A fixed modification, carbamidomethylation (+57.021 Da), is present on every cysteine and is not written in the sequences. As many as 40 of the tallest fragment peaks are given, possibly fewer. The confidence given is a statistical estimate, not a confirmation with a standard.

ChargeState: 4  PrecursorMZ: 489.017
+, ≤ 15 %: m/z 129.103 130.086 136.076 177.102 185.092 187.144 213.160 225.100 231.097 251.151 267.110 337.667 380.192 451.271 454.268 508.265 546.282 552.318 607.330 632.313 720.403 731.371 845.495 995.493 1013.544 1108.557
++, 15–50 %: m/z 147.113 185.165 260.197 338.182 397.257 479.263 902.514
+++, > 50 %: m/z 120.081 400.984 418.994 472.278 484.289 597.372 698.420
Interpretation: LVEHLQTTEGFTLSHLK
Chance of being right: 99%
PTMs: none; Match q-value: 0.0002; Species: Trichoplusia ni
Labelled peaks: F immonium 120.081, y1-H2O 129.103, y1-NH3 130.086, y1 147.113, a2 185.165, b2 213.160, internal SH 225.100, internal TE 231.097, internal HL 251.151, y2 260.197, internal EH 267.110, internal LSH 338.182, internal EHL 380.192, y3 397.257, a4 451.271, b4 479.263, y4 484.289, y5 597.372, y6 698.420, b6 720.403, y7 845.495, y8 902.514, y9-H2O 1013.544, b10 1108.557

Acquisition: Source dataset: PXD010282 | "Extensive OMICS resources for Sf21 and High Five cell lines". The study covers Spodoptera frugiperda and Trichoplusia ni. Sample details: strain: High Five; material: cells; extract: tryptic peptides, high pH reversed-phase prefractionated; method: MaxQuant Andromeda peak list, HCD FTMS. The enzyme used for digestion was trypsin. The peak lists were processed by MaxQuant, which moves fragments of known charge to their 1+ m/z.